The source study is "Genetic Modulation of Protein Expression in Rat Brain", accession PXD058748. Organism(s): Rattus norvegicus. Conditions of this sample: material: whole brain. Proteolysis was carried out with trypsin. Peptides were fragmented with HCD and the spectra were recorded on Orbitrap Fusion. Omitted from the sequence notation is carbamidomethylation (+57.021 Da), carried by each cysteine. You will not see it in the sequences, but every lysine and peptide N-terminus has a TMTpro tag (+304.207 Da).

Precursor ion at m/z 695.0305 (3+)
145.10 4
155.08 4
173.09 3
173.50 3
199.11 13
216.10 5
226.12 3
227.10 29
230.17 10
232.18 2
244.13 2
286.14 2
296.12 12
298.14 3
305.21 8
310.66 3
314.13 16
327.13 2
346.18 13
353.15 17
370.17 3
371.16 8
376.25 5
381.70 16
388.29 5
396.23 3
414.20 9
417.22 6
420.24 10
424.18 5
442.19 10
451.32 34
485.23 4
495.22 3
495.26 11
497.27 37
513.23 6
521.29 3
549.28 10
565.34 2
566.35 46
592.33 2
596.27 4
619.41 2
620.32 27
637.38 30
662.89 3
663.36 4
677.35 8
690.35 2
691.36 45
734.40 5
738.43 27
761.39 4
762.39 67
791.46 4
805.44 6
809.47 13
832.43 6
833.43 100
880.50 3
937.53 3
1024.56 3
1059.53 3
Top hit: DEAAAAPESGAATADK (prob. 99%)
Precursor error: -1.4 ppm | Explained intensity: 76% | Protein: Myristoylated alanine-rich C-kinase substrate (Marcks, F1LMW7) | Protein positions: 86-101 | Observed mass: 2082.070 Da | Stretches of unproven order: P7-E8
Peak labels:
145.10 4 internal AT-CO
155.08 4 internal AT-H2O
173.09 3 internal AT
173.50 3 unknown
199.11 13 internal PE-CO
216.10 5 internal SGA
226.12 3 internal AAT-H2O
227.10 29 internal PE
230.17 10 unknown
232.18 2 unknown
244.13 2 internal AAT
286.14 2 unknown
296.12 12 internal PES-H2O
298.14 3 internal APE
305.21 8 tag ion
310.66 3 unknown
314.13 16 internal PES
327.13 2 unknown
346.18 13 unknown
353.15 17 unknown
370.17 3 unknown
371.16 8 internal PESG
376.25 5 unknown
381.70 16 unknown
388.29 5 unknown
396.23 3 y5-H2O^2
414.20 9 unknown
417.22 6 unknown
420.24 10 b1
424.18 5 unknown
442.19 10 internal PESGA
451.32 34 y1
485.23 4 unknown
495.22 3 unknown
495.26 11 unknown
497.27 37 unknown
513.23 6 internal PESGAA
521.29 3 a2
549.28 10 b2
565.34 2 unknown
566.35 46 y2
592.33 2 a3
596.27 4 unknown
619.41 2 unknown
620.32 27 b3
637.38 30 y3
662.89 3 unknown
663.36 4 a4
677.35 8 unknown
690.35 2 unknown
691.36 45 b4
734.40 5 a5
738.43 27 y4
761.39 4 unknown
762.39 67 b5
791.46 4 y5-H2O
805.44 6 a6
809.47 13 y5
832.43 6 y15^2
833.43 100 b6
880.50 3 y6
937.53 3 y7
1024.56 3 y8
1059.53 3 b8